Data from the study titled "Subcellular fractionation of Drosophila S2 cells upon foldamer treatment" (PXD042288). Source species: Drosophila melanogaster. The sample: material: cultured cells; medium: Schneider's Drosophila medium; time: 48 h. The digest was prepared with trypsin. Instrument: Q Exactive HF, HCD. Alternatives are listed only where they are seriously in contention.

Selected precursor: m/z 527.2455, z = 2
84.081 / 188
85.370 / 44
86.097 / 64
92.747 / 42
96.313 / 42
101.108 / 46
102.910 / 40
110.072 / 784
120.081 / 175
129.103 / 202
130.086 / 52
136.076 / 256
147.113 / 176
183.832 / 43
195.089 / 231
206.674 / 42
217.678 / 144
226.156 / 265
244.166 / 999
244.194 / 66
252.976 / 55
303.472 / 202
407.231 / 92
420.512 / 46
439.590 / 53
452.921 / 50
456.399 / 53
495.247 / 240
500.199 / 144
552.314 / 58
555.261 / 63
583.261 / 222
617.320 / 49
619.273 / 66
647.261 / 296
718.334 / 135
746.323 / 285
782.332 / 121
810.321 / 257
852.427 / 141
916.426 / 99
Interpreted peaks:
y1 147.113
y2 244.166
y3 407.231
y8 916.426
b2 195.089
b5 500.199
b6 647.261
b7 810.321
y1-H2O 129.103
y1-NH3 130.086
y2-H2O 226.156
y8-CH4SO 852.427
b6-CH4SO 583.261
b7-CH4SO 746.323
a7 782.332
precursor-CH4SO²⁺ 495.247
imm(K-NH3) 84.081
imm(K) 101.108
imm(H) 110.072
imm(F) 120.081
imm(Y) 136.076
ID: HGSM[Oxidation]AFYPK
Probability correct: 99%
Chemical formula: C48H68N12O13S
Calculated mass: 1052.4750 Da
Bond coverage: 6 of 8
Residues whose order the peaks leave open: S3-A5